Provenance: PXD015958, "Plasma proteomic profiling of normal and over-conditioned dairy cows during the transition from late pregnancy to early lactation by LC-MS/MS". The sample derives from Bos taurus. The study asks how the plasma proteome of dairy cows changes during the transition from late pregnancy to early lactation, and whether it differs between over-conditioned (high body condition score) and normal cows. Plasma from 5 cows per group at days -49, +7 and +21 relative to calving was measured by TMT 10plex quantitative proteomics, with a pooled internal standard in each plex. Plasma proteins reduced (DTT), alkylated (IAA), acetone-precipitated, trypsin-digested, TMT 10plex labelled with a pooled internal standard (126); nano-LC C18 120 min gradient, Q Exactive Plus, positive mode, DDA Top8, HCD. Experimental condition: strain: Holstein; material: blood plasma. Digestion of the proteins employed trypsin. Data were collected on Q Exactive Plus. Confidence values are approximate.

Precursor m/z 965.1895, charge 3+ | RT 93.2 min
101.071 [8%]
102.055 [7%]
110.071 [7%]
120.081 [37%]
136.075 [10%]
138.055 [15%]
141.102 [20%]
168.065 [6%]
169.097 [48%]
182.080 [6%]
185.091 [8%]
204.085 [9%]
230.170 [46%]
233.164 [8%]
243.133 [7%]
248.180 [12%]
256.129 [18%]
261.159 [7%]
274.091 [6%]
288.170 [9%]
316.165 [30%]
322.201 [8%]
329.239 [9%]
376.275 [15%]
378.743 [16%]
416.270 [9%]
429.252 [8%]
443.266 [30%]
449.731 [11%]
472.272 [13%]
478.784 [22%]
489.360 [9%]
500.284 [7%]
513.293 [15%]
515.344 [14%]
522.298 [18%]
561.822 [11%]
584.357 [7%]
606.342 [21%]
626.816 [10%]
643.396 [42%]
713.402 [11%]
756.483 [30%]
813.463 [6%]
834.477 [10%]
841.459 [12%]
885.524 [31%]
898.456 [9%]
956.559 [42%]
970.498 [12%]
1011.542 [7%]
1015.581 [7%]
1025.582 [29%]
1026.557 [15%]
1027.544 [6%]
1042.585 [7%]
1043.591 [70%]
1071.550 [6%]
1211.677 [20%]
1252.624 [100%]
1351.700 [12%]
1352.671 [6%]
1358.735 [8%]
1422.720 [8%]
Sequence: [TMT6plex]-VSVQLEASPAFLAVPEK[TMT6plex]EQETY (0.99)
Modifications: a TMT 6/10/11-plex tag on the N-terminus and a TMT 6/10/11-plex tag on K17 | Intensity explained: 71% | Backbone bonds with an ion: 14 of 21 | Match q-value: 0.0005 | From protein: Alpha-2-macroglobulin (A2M, Q7SIH1) | Protein's organism: Bos taurus | Neutral mass: 2892.547 Da | Stretches of unproven order: P9-A10, P15-T21
Peak assignments:
101.071: immonium Q
102.055: immonium E
120.081: immonium F
136.075: immonium Y
141.102: int. PA-CO
169.097: int. PA
182.080: y1
185.091: int. SP
230.170: tag ion
233.164: int. FL-CO
243.133: int. LE
256.129: int. ASP
261.159: int. FL
316.165: int. PAF
329.239: b1
416.270: b2
429.252: int. PAFL
500.284: int. PAFLA
515.344: b3
584.357: int. PEK[TMT6plex]
626.816: y8 2+
643.396: b4
713.402: int. PEK[TMT6plex]E
756.483: b5
841.459: int. PEK[TMT6plex]EQ
885.524: b6
956.559: b7
970.498: int. PEK[TMT6plex]EQE
1025.582: b8-H2O
1026.557: b8-NH3
1043.591: b8
1211.677: b10
1252.624: y8
1351.700: y9
1358.735: b11
1422.720: y10